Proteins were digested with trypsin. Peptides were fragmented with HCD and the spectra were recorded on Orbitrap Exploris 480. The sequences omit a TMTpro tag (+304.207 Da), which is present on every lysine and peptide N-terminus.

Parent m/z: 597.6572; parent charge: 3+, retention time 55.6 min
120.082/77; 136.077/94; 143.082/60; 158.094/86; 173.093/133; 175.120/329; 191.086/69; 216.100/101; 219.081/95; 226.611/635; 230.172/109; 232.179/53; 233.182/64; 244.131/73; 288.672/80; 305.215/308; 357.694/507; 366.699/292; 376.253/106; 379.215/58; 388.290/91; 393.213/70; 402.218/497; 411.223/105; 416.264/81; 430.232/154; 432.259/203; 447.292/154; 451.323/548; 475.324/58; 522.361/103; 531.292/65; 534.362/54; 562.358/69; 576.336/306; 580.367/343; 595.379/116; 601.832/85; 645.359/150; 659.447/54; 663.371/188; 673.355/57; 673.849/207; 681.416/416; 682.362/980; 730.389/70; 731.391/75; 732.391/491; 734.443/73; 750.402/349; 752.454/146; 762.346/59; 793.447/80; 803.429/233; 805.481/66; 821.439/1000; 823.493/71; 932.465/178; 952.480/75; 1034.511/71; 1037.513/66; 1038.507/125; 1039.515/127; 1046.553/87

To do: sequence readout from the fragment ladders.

The precursor, m/z 597.6572 with charge state 3+, has neutral mass 1789.950 Da.

The y ions, taken from the C-terminus, build up from water plus a proton (19.018):
y1 451.323: +432.305 = K(+304.21)
y2 580.367: +129.044 = E
y3 681.416: +101.049 = T
y4 752.454: +71.038 = A
y5 823.493: +71.039 = A
From the last y ion up to MH+: 967.46 = unidentified residues

The b series is read from the N-terminus and starts from a proton (1.007):
b1 376.253: +375.246 = A with the terminal +304.21
b2 447.292: +71.039 = A
b3 576.336: +129.044 = E
b4 663.371: +87.035 = S
b5 750.402: +87.031 = S
b6 821.439: +71.037 = A
b8 1039.515: +218.076 = tentatively A + M(+15.99), or M + S, order unknown

Joining the ladders at b 821.439 and y 823.493: 147.03 = M(+15.99)

The matched peptide is AAESSAM[Oxidation]AATEK, calculated mass 1789.938 Da.

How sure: high, 99%
Peak identities: 143.082: internal-AA; 173.093: internal-AT; 191.086: internal-AM[Oxidation]-CO; 219.081: internal-AM[Oxidation]; 244.131: internal-AAT; 305.215: cleaved tag; 376.253: b1; 447.292: b2; 451.323: y1; 562.358: y2-H2O; 576.336: b3; 580.367: y2; 645.359: b4-H2O; 663.371: b4; 681.416: y3; 732.391: b5-H2O; 734.443: y4-H2O; 750.402: b5; 752.454: y4; 793.447: a6; 803.429: b6-H2O; 805.481: y5-H2O; 821.439: b6; 823.493: y5; 1039.515: b8; 1046.553: b9-CH4SO